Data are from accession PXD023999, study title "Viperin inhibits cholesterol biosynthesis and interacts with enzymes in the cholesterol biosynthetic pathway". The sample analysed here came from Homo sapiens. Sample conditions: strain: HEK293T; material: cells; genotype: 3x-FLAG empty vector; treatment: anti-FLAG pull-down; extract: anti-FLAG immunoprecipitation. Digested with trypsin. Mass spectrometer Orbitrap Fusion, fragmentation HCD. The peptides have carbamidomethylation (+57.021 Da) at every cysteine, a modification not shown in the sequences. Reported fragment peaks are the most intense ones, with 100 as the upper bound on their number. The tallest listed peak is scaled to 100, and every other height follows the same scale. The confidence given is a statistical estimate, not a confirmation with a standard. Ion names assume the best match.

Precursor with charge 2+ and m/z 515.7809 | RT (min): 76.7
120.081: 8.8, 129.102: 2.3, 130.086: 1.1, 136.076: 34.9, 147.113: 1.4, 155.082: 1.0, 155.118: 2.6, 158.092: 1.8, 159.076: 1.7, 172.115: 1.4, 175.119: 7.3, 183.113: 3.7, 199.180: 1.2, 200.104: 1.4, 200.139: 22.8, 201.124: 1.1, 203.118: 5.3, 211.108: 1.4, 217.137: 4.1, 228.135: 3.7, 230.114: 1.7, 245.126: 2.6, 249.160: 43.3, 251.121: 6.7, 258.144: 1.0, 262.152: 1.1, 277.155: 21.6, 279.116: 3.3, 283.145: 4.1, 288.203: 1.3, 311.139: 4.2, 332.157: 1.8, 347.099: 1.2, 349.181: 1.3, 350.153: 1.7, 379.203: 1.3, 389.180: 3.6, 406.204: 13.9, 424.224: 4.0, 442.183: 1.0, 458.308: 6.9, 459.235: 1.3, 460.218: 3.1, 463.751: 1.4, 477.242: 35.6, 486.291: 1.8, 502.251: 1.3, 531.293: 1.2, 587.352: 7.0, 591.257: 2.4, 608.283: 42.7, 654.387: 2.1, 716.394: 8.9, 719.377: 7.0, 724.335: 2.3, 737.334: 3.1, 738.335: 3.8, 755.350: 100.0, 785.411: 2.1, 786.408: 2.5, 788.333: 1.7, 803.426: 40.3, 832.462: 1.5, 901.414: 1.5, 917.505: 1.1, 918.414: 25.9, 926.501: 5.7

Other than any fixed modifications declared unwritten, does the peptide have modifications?
No, none.

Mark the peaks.
803.426 = y7, 200.139 = a2, 716.394 = y6, 175.119 = y1, 587.352 = y5, 458.308 = y4, 228.135 = b2, 785.411 = y7-H2O, 158.092 = y1-NH3, 211.108 = b2-NH3, 288.203 = y2

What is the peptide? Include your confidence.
{"NLSEEGLLR": "99%"}
Apparently also in the isolation window: IYFMAGSSR (2+), giving 262.152 = y2, 277.155 = b2, 349.181 = y3, 406.204 = y4, 424.224 = b3, 477.242 = y5, 608.283 = y6, 755.350 = y7, 918.414 = y8